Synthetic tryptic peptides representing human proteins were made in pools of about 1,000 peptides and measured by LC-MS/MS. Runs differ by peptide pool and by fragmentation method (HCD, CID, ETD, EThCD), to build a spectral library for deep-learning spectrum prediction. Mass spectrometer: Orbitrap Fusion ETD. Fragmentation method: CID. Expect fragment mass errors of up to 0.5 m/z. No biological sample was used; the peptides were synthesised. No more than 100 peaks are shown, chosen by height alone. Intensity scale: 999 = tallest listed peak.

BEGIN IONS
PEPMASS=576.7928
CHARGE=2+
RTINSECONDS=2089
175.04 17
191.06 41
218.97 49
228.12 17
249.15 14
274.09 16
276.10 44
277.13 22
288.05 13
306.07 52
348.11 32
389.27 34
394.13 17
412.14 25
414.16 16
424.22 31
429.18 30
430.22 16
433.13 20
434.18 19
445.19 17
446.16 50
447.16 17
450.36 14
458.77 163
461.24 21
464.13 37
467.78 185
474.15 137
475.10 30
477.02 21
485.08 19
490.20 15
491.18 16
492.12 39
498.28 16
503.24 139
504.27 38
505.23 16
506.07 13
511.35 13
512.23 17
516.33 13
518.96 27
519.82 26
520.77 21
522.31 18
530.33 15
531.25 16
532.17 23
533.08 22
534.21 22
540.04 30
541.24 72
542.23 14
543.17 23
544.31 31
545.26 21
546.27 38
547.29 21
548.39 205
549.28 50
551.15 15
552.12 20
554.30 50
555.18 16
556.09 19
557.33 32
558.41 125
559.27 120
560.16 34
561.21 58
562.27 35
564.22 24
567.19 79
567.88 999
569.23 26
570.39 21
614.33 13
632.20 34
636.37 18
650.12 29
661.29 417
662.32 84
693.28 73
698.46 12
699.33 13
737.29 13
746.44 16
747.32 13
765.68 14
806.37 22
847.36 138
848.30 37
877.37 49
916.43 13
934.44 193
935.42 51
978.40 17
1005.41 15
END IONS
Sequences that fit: {"AFSWSANLTR": 0.99}
Modified residues: none
Formula: C52H77N15O15
Monoisotopic mass: 1151.5724 Da
Residues the ladder does not order: S5-A6, T9-R10
Labelled peaks: prec-H2O²⁺ = 567.88 | y6 = 661.29 | y8 = 934.44 | y8²⁺ = 467.78 | y8-H2O²⁺ = 458.77 | y4 = 503.24 | y7 = 847.36 | b4-H2O = 474.15 | y6 M+1 = 662.32 | y9²⁺ = 541.24 | b5-H2O = 561.21 | b3 = 306.07 | y8 M+1 = 935.42 | b8 = 877.37 | b2 = 218.97 | y2 = 276.10 | a2 = 191.06 | b4 = 492.12 | y4 M+1 = 504.27 | a4 = 464.13 | y7 M+1 = 848.30 | y3 = 389.27 | b6-H2O = 632.20 | y5-NH3 = 557.33 | b4-H2O M+1 = 475.10